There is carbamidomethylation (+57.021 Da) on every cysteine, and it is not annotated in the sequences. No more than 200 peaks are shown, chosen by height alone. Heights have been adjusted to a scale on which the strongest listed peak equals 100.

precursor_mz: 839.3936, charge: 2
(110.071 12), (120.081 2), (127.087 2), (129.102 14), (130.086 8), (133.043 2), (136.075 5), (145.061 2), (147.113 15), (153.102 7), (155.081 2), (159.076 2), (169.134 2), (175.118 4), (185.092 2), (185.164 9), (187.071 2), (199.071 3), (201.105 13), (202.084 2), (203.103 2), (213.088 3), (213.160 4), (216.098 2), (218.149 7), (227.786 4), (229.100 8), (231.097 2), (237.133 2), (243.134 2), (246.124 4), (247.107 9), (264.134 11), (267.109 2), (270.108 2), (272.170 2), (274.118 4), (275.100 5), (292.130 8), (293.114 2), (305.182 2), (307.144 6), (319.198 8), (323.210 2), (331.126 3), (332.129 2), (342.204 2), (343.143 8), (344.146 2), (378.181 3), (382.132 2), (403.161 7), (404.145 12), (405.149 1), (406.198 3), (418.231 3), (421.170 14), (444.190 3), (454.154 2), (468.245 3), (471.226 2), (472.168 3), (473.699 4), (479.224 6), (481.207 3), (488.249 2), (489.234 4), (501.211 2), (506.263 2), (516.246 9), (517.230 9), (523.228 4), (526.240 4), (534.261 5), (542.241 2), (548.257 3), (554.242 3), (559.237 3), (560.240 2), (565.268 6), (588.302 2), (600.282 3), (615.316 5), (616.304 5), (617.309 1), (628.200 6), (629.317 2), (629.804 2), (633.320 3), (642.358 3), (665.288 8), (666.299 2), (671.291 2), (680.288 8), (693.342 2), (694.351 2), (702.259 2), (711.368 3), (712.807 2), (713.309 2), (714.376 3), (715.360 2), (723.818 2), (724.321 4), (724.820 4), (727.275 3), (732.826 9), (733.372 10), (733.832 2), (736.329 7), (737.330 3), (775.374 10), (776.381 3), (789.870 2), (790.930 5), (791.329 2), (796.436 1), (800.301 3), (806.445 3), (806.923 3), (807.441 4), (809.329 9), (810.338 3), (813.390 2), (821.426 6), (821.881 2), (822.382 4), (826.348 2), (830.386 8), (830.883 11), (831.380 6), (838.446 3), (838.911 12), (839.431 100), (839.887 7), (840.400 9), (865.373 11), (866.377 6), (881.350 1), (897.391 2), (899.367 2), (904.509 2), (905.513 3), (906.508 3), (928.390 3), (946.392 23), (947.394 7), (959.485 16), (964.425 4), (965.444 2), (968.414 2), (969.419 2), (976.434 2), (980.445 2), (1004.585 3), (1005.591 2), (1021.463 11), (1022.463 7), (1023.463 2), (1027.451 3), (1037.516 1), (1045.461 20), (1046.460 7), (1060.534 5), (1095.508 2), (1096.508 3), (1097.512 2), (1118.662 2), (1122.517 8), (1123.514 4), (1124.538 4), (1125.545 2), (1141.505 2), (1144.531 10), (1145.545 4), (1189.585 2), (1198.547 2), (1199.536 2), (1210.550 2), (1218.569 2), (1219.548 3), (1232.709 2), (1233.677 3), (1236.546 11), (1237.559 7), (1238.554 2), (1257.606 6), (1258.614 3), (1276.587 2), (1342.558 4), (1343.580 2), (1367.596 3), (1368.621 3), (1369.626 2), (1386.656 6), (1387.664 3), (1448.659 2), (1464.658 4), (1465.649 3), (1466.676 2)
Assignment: QYELVVHEDMDTAK 0.99
PTMs: none | Molecular formula: C72H112N18O26S | Theoretical neutral mass: 1676.7716 Da | Share of listed intensity explained: 39% | Backbone bonds with an ion: 12 of 13 | Source protein: NADPH--cytochrome P450 reductase (Por, P37040) | Residues: 244-257 | Taxon: Mus musculus | Residues the ladder does not order: M10-D11
Ions assigned: 147.113 is y1, 218.149 is y2, 319.198 is y3, 565.268 is y5, 680.288 is y6, 809.329 is y7, 946.392 is y8, 473.699 is y8++, 1045.461 is y9, 523.228 is y9++, 1144.531 is y10, 1257.606 is y11, 629.317 is y11++, 1386.656 is y12, 775.374 is y13++, 292.130 is b2, 421.170 is b3, 534.261 is b4, 633.320 is b5, 129.102 is y1-H2O, 130.086 is y1-NH3, 791.329 is y7-H2O, 928.390 is y8-H2O, 1027.451 is y9-H2O, 1368.621 is y12-H2O, 274.118 is b2-H2O, 275.100 is b2-NH3, 403.161 is b3-H2O, 404.145 is b3-NH3, 516.246 is b4-H2O, 517.230 is b4-NH3, 615.316 is b5-H2O, 616.304 is b5-NH3, 714.376 is b6-H2O, 715.360 is b6-NH3, 1095.508 is b9-H2O, 1096.508 is b9-NH3, 548.257 is b9-H2O++, 1342.558 is b11-NH3, 671.291 is b11-H2O++, 264.134 is a2, 506.263 is a4, 830.386 is p-H2O++, 830.883 is p-NH3++, 237.133 is internal VH, 243.134 is internal EL, 267.109 is internal HE, 293.114 is internal YE, 342.204 is internal ELV, 382.132 is internal HED, 406.198 is internal YEL, 481.207 is internal VHED, 110.071 is imm(H), 136.075 is imm(Y), 405.149 is b3-NH3 isotope, 617.309 is b5-NH3 isotope, 810.338 is y7 isotope, 831.380 is p-NH3++ isotope, 947.394 is y8 isotope, 1046.460 is y9 isotope, 1097.512 is b9-NH3 isotope, 1145.545 is y10 isotope, 1258.614 is y11 isotope, 1369.626 is y12-H2O isotope, 1387.664 is y12 isotope
Likely also present: VLPMNTGVEAGETACK [z=2] - 213.160 is b2, 307.144 is y2, 378.181 is y3, 479.224 is y4, 665.288 is y6, 736.329 is y7, 865.373 is y8, 1021.463 is y10, 1236.546 is y12, 1367.596 is y13

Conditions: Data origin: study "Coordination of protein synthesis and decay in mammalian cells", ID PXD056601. The biological source of the sample is Mus musculus. Peptides were generated by digestion with trypsin. Note that the data were acquired on Orbitrap Exploris 480 with HCD fragmentation.